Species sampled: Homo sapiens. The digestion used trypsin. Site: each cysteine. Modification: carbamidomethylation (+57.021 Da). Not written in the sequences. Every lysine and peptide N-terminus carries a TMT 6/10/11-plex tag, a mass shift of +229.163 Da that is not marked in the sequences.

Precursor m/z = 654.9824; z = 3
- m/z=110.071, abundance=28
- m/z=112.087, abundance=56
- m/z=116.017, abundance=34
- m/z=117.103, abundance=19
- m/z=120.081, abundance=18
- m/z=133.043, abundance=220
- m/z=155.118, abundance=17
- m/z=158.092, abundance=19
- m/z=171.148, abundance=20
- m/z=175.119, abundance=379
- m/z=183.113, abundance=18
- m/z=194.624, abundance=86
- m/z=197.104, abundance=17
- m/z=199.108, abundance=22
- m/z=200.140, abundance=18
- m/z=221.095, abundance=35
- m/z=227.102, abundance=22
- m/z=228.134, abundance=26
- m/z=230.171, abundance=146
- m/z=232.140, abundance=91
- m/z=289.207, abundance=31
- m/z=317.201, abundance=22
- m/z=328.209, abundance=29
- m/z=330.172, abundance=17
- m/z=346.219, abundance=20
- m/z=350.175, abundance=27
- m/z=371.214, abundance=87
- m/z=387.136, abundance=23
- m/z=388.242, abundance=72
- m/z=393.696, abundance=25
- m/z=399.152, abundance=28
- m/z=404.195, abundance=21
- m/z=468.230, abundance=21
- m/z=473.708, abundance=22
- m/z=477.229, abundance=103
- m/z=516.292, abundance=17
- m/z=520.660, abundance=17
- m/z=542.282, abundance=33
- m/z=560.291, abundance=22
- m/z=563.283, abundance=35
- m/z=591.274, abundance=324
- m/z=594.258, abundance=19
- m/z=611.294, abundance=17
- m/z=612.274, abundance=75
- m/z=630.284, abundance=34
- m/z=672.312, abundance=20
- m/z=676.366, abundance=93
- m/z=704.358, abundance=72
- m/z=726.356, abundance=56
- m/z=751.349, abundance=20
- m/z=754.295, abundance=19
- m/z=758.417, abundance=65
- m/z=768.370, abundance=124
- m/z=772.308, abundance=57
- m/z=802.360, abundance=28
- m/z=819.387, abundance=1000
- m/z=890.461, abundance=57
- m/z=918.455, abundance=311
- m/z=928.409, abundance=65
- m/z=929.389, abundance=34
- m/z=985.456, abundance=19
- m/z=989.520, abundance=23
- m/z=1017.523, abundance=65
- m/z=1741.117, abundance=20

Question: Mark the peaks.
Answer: y1+ 175.119; y3+ 388.242; y3++ 194.624; y5+ 560.291; y7++ 393.696; y8++ 473.708; b1+ 317.201; b2+ 477.229; b3+ 591.274; b4+ 704.358; b5+ 819.387; b6+ 918.455; b7+ 1017.523; y1-NH3+ 158.092; y3-NH3+ 371.214; y5-H2O+ 542.282; y6-NH3+ 672.312; y7-H2O+ 768.370; y8-H2O+ 928.409; y8-NH3+ 929.389; b5-NH3+ 802.360; a1+ 289.207; a3+ 563.283; a4+ 676.366; a6+ 890.461; int PE-CO 199.108; int NI-CO 200.140; int PE 227.102; int NI 228.134; int CPE 387.136; int PEGD 399.152; int PEGDGR 612.274; R-NH3 immonium 112.087; C(cam) immonium 133.043; cleaved tag 230.171

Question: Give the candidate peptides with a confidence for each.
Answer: SCNIDVVCPEGDGRR
Assignment confidence: very strong

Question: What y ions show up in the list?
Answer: y1, y3, y5, y7 and y8.